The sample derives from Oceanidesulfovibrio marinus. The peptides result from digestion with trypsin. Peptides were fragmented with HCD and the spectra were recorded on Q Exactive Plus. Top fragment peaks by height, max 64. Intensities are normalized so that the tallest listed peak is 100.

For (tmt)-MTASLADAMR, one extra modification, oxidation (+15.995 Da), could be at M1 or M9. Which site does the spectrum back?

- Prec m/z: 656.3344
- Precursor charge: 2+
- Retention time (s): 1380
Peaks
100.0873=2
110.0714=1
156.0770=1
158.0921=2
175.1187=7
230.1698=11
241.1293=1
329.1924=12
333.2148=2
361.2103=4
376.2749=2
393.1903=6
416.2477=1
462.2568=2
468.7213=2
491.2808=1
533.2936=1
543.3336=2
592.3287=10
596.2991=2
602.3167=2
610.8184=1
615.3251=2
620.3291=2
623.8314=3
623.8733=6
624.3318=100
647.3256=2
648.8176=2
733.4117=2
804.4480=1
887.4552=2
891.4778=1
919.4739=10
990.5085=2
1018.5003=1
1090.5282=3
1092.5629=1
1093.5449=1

Modified at M9: (tmt)-MTASLADAM(ox)R. When tested against b1 at 361.2103, y3 at 393.1903 and b7 at 919.4739, the placement at M9 holds and the placement at M1 does not.

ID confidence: 99%
Peak identities:
precursor-CH4SO^2+: 624.33
y3-CH4SO: 329.19
whole tag: 230.17
b7: 919.47
a4: 592.33
y1: 175.12
y3: 393.19
b1: 361.21
y9-CH4SO: 887.46
a1: 333.21
precursor-H2O^2+: 647.33
b2: 462.26
b5: 733.41
b4-H2O: 602.32
y1-NH3: 158.09
b4: 620.33
b8: 990.51
b6: 804.45
a7: 891.48
b3: 533.29